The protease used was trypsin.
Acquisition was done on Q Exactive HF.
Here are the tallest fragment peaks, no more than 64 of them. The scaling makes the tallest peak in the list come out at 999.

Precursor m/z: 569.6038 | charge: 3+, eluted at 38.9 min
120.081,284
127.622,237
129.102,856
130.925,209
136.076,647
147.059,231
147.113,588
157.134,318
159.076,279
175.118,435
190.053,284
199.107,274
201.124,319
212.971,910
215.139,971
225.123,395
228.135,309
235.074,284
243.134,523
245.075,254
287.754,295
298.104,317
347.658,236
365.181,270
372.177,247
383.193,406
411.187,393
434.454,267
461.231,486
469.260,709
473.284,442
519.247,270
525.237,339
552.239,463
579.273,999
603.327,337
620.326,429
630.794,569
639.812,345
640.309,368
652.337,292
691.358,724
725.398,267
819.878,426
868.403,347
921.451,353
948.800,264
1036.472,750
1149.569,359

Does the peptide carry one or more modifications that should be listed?
Negative.

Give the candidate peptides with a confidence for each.
EDALEIDTEASEEKK
ID confidence: 99%

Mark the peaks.
y1	147.11
y5	620.33
y6	691.36
y8	921.45
y8^2+	461.23
y9	1036.47
y10	1149.57
y11^2+	639.81
b2	245.08
y1-H2O	129.10
y11-H2O^2+	630.79
b3-H2O	298.10
b4-H2O	411.19
y11^2+ 13C	640.31

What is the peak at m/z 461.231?
The peak at m/z 461.231 is assigned to y8^2+, which represents the last 8 residues (TEASEEKK), charge 2+.

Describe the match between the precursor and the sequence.
The m/z should be 569.6037 in theory, so the error is +0.1 ppm.

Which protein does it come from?
Sodium/glucose cotransporter 1 (SLC5A1, F1MD24), residues 585 to 599; it is shared, with other genes numbering 1.

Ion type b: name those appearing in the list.
b2.